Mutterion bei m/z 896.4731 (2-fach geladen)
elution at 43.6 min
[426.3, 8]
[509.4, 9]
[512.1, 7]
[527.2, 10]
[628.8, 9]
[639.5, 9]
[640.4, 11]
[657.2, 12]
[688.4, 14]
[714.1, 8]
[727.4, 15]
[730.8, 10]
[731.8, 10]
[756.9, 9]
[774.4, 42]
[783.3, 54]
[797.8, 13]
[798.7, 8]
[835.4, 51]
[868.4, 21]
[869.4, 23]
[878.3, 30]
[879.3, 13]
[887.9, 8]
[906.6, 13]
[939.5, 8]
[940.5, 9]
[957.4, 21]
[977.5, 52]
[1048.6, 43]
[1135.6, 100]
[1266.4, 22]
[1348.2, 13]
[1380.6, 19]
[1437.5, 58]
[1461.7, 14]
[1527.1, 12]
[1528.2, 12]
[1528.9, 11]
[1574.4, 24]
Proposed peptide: ILQGNMSAAAFEDIIAK
Match probability: 0.99
Elemental formula: C79H130N20O25S; Calculated monoisotopic mass: 1790.9237 Da; Intensity explained: 74%; Backbone bonds with an ion: 11 of 16; Protein: Ferrous iron transport protein B (feoB_2, A0A136WCM2); Residues: 210-226; Organism: Anaerotignum neopropionicum; Observed mass: 1790.932 Da
Peak assignments:
  688.4 y6
  835.4 y7 +F
  906.6 y8 +A
  977.5 y9 +A
  1048.6 y10 +A
  1135.6 y11 +S
  1266.4 y12 +M
  1380.6 y13 +N
  1437.5 y14 +G
  783.3 y15 2+ +Q
  657.2 b6
  957.4 b10
  1461.7 b14
  426.3 y4-H2O
  774.4 y15-H2O 2+
  509.4 b5-NH3
  640.4 b6-NH3
  727.4 b7-NH3
  868.4 b9-H2O
  869.4 b9-NH3
  939.5 b10-H2O
  940.5 b10-NH3

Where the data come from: The study's record names Acetobacterium wieringae and Anaerotignum neopropionicum DSM 3847. Recorded for this sample: strain: Acetobacterium wieringae strain JM + Anaerotignum neopropionicum DSM 3847; material: cell pellet; treatment: carbon monoxide with 20 mM acetate; medium: basal medium with 1 mM formate, 0.1 g/L yeast extract, 20 mM acetate, CO/N2/CO2 (50:30:20) headspace; time: day 15; extract: SDS lysate, in-gel trypsin digest; fraction: gel slice 2. Protease for the digest: trypsin. The mass spectrometer used was LTQ Orbitrap, with CID as the fragmentation method. MS2 resolution: low (0.5 m/z tolerance).